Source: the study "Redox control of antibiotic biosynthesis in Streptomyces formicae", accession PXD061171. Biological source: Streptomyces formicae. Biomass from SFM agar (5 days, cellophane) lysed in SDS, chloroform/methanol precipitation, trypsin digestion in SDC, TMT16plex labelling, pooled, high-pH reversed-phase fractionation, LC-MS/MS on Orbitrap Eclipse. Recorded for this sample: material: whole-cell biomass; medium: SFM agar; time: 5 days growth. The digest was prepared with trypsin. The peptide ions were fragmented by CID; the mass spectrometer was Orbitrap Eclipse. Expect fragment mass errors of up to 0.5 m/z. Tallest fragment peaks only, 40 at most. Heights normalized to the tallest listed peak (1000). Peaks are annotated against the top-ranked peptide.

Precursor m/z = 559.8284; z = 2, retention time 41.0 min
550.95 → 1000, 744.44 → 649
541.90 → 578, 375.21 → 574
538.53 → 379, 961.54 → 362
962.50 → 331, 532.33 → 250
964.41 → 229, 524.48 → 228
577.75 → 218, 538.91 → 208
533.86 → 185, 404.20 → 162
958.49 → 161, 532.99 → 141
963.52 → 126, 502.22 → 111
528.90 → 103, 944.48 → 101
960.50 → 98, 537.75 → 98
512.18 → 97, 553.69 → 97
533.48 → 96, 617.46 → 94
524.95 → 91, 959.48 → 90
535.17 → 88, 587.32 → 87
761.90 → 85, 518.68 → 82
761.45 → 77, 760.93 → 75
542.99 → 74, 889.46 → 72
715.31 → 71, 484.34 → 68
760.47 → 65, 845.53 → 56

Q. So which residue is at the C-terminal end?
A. Arginine, written R.

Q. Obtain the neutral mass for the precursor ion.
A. Evaluating 2 × (m/z − 1.00728) gives 1117.642 Da.

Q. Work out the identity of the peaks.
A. y3 +TVR 375.21, y5 +PD 587.32, y6 +Q 715.31, b1 +(tmtpro)-V 404.20, b2 +Q 532.33, b4 +PD 744.44, b5 +T 845.53, b6 +V 944.48, p-H2O²⁺ 550.95

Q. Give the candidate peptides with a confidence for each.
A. (tmtpro)-VQPDTVR (very high, 98%)

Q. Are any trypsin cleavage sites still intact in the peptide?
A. It has none.